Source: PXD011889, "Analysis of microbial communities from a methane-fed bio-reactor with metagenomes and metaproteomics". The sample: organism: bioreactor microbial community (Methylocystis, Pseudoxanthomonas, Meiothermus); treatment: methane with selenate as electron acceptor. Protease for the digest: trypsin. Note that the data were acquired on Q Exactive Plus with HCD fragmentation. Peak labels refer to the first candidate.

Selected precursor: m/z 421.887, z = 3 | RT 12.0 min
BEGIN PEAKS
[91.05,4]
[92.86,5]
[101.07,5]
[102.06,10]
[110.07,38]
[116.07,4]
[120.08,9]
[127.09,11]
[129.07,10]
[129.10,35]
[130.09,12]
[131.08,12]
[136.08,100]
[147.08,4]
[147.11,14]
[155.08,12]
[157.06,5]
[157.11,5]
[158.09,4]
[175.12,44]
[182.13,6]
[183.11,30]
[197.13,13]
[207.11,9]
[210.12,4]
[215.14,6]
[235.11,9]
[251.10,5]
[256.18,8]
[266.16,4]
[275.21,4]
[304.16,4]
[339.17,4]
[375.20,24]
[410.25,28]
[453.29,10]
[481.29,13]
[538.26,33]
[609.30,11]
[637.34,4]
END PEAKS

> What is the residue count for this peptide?
Residue count: 12.

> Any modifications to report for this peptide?
The answer is no.

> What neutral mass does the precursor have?
In daltons, 1262.639, from (m/z − 1.00728) × 3.

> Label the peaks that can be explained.
175.12 y1 | 304.16 y2 | 375.20 y3 | 538.26 y4 | 609.30 y5 | 256.18 b2 | 410.25 b4 | 481.29 b5 | 157.11 y1-H2O | 158.09 y1-NH3 | 120.08 b2-NH3++ | 637.34 b7-H2O | 453.29 a5 | 101.07 int GA-CO | 127.09 int PG-CO | 129.07 int GA | 155.08 int PG | 197.13 int VP | 207.11 int AY-CO | 235.11 int AY | 102.06 immonium E | 136.08 immonium Y

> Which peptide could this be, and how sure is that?
RVPGASSAYAER - near certain, 99%

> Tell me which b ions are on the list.
b2, b4 and b5.

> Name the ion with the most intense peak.
Peak at m/z 136.08, assigned immonium Y: the immonium ion of tyrosine.

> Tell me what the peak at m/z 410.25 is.
Identity of m/z 410.25: b4 - the first 4 residues (RVPG), charge 1+.

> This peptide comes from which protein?
Efflux RND transporter permease subunit (F7D13_17150, A0ABX6EM78, Methylocystis rosea), residues 695 to 706.